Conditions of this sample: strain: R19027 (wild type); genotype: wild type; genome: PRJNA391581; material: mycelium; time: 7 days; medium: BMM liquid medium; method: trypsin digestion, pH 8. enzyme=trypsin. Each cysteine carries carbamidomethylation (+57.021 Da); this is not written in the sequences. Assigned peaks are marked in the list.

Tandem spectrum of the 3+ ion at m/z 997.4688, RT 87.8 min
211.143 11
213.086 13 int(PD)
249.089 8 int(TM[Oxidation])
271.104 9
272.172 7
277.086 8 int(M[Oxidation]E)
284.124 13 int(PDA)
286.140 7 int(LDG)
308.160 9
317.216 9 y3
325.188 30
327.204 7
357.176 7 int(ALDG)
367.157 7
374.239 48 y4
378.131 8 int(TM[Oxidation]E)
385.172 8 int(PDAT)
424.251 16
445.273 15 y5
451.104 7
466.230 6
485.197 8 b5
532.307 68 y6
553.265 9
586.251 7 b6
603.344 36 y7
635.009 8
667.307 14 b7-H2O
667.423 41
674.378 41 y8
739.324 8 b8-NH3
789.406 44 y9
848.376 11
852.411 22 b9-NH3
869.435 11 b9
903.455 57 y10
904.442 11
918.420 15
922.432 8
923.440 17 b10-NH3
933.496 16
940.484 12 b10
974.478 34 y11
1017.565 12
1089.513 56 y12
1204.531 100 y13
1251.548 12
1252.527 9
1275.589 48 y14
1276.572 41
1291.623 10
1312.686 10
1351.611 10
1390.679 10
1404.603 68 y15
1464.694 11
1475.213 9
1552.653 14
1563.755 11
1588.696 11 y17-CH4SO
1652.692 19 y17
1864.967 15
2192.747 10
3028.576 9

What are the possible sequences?
NSPDATVALALDGITM[Oxidation]EADDANDAASAGGLK - 99%

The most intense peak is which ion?
The signal at m/z 1204.531 corresponds to y13, namely the last 13 residues (DDANDAASAGGLK), charge 1+.